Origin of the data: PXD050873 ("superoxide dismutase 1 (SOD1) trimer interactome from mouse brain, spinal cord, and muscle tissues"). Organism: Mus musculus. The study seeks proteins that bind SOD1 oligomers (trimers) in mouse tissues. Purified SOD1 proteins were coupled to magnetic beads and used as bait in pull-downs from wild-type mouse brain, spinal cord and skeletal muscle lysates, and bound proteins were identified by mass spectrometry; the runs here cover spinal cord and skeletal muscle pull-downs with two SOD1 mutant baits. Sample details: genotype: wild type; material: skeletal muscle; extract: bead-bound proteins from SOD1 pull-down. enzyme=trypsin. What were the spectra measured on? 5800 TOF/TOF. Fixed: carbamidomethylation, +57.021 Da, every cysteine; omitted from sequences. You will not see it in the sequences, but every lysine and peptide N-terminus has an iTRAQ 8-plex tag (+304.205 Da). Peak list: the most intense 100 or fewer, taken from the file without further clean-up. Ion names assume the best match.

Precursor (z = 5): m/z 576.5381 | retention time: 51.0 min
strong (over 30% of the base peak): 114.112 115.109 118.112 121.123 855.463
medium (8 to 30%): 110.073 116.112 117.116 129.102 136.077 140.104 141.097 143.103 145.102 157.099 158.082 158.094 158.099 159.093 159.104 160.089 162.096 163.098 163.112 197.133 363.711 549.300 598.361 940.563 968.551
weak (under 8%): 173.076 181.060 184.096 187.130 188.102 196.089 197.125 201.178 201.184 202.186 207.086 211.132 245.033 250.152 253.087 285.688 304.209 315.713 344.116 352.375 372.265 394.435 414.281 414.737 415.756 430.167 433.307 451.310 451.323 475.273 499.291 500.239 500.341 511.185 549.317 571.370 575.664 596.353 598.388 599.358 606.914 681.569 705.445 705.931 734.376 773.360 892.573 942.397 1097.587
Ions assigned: 110.073 = imm(H), 114.112 = reporter, 115.109 = reporter, 116.112 = reporter, 117.116 = reporter, 118.112 = reporter, 121.123 = reporter, 250.152 = b2²⁺, 363.711 = b4²⁺, 414.281 = a1, 433.307 = y1-H2O, 451.323 = y1, 499.291 = b2, 500.239 = internal QELE, 549.300 = b7²⁺, 598.361 = b3, 705.445 = y7-NH3²⁺, 855.463 = b5, 968.551 = b6, 1097.587 = b7
Call: HGVQELEIELQSQLSKK
How sure: 90%
Next best: none
Calculated monoisotopic mass: 2877.6692 Da; Share of listed intensity explained: 48%; Bonds covered: 7 of 16; Source protein: Keratin, type I cytoskeletal 9 (KRT9, P35527); Location: 375-391; Order not fixed by the main ion series: H1-G2, I8-K16